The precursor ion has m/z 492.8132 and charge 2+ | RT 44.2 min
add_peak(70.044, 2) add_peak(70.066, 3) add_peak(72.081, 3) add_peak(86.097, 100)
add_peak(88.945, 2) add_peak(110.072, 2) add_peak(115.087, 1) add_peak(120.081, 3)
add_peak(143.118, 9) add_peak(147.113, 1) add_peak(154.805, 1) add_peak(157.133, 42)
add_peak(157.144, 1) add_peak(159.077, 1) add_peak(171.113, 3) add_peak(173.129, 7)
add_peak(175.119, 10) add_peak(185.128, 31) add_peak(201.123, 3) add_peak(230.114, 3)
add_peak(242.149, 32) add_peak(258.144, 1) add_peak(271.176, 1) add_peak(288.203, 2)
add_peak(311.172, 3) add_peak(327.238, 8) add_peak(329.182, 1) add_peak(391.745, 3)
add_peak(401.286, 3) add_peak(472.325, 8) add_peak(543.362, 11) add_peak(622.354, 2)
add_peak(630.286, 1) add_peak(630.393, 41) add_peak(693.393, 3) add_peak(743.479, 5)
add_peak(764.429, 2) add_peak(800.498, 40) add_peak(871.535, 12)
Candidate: LAGLSAALLR
Est. probability: 0.99
PTMs: none | Elemental formula: C44H81N13O12 | Calculated monoisotopic mass: 983.6128 Da | Precursor error: -0.9 ppm | Explained intensity: 91% | Bonds covered: 9 of 9 | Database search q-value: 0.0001 | Order not fixed by the main ion series: none
Annotated peaks: immonium L/I at 86.097, internal-GL-CO at 143.118, a2 at 157.133, internal-SA at 159.077, internal-GL at 171.113, internal-LS-CO at 173.129, y1 at 175.119, b2 at 185.128, internal-LS at 201.123, internal-SAA at 230.114, b3 at 242.149, internal-GLS at 258.144, y2-NH3 at 271.176, y2 at 288.203, internal-AGLS at 329.182, y8-H2O(2+) at 391.745, y3 at 401.286, y4 at 472.325, y5 at 543.362, y6 at 630.393, y7 at 743.479, y8 at 800.498, y9 at 871.535

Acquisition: Organism(s): Homo sapiens. Conditions of this sample: material: brain tissue, Brodmann area 39; extract: sarkosyl-insoluble fraction; clinical group: progressive supranuclear palsy. Proteolysis: trypsin. MS/MS on Q Exactive HF, fragmentation by HCD.